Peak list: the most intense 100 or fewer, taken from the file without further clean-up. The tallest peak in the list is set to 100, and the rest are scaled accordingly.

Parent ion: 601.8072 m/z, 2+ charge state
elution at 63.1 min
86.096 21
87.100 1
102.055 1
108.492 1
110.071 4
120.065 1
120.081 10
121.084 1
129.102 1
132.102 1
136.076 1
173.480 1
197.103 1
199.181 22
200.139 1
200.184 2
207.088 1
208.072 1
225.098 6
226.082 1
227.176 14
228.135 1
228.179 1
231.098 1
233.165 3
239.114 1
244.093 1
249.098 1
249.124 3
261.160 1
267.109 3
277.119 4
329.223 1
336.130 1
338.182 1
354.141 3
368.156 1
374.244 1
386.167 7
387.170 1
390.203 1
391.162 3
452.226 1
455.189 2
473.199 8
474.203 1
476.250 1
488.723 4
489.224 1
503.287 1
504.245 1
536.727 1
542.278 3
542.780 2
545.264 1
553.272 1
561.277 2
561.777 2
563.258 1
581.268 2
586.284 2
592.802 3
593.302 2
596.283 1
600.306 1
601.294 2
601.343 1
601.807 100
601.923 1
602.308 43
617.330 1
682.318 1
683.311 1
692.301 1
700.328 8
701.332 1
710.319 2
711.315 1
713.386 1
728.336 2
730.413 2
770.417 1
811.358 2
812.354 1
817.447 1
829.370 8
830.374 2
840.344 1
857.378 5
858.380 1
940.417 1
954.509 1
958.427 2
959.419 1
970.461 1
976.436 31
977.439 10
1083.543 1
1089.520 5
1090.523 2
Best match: ILFENISHET - confident, 99%
Chemical formula: C54H83N13O18; Explained intensity: 91%; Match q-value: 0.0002; Measured neutral mass: 1201.600 Da
Peaks accounted for: 86.10 [Imm-L/I]; 87.10 [Imm-L/I 13C]; 102.06 [y1-H2O]; 110.07 [Imm-H]; 120.07 [y1]; 120.08 [Imm-F]; 121.08 [Imm-F 13C]; 197.10 [internal SH-CO]; 199.18 [a2]; 200.14 [internal NI-CO]; 200.18 [a2 13C]; 207.09 [internal SH-H2O]; 225.10 [internal SH]; 226.08 [internal EN-H2O]; 227.18 [b2]; 228.14 [internal NI]; 228.18 [b2 13C]; 231.10 [y2-H2O]; 233.17 [internal LF-CO]; 239.11 [internal HE-CO]; 244.09 [internal EN]; 249.10 [internal HE-H2O]; 249.12 [internal FE-CO]; 261.16 [internal LF]; 267.11 [internal HE]; 277.12 [internal FE]; 336.13 [internal SHE-H2O]; 338.18 [internal ISH]; 354.14 [internal SHE]; 368.16 [y3-H2O]; 374.24 [b3]; 386.17 [y3]; 387.17 [y3 13C]; 390.20 [internal LFE]; 391.16 [internal FEN]; 452.23 [internal NISH]; 455.19 [y4-H2O]; 473.20 [y4]; 474.20 [y4 13C]; 488.72 [y8++]; 489.22 [y8++ 13C]; 503.29 [b4]; 504.25 [internal LFEN]; 542.28 [b9++]; 542.78 [b9++ 13C]; 545.26 [y9++]; 586.28 [y5]; 592.80 [precursor-H2O++]; 593.30 [precursor-H2O++ 13C]; 601.81 [precursor++]; 602.31 [precursor++ 13C]; 617.33 [b5]; 682.32 [y6-H2O]; 700.33 [y6]; 701.33 [y6 13C]; 713.39 [b6-NH3]; 730.41 [b6]; 811.36 [y7-H2O]; 817.45 [b7]; 829.37 [y7]; 830.37 [y7 13C]; 954.51 [b8]; 958.43 [y8-H2O]; 976.44 [y8]; 977.44 [y8 13C]; 1083.54 [b9]; 1089.52 [y9]; 1090.52 [y9 13C]

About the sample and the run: Sample source (organism): Homo sapiens. Experimental condition: run type: fraction series; strain: SK-N-MC expressing HLA-A*02:01; material: cells; health: Ewing sarcoma; treatment: interferon gamma; dose: 100 IU/mL; time: 24 h; extract: HLA class I peptides (bb7.2 immunoprecipitation); fraction: 1. No enzymatic digestion preceded the measurement of these peptides. Setup: Orbitrap Fusion, HCD.